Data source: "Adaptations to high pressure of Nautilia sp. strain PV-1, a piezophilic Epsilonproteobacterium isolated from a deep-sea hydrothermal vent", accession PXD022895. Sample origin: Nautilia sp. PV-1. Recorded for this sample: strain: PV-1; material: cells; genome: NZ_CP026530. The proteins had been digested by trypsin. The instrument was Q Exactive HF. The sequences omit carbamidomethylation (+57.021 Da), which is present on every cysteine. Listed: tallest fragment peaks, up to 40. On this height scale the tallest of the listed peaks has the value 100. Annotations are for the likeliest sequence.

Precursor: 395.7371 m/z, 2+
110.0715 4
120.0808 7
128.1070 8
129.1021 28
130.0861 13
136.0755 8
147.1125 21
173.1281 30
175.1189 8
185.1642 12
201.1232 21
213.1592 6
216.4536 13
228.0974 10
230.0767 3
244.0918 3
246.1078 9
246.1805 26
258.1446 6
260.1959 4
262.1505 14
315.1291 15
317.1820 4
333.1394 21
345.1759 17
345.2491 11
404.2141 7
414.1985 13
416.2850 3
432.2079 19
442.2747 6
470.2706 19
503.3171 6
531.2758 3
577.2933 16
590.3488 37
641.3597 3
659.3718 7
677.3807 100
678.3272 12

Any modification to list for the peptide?
No reportable modification.

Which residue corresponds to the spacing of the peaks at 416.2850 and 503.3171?
Gap of 87.0321 observed, consistent with residue mass 87.0320 for serine (S).

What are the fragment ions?
147.11 → y1
246.18 → y2
345.25 → y3
416.29 → y4
503.32 → y5
590.35 → y6
677.38 → y7
201.12 → b2
129.10 → y1-H2O
130.09 → y1-NH3
659.37 → y7-H2O
173.13 → a2
228.10 → int. SSA-H2O
246.11 → int. SSA
258.14 → int. SAV
333.14 → int. SSSA
345.18 → int. SSAV

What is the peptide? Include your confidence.
ISSSAVVK [0.99]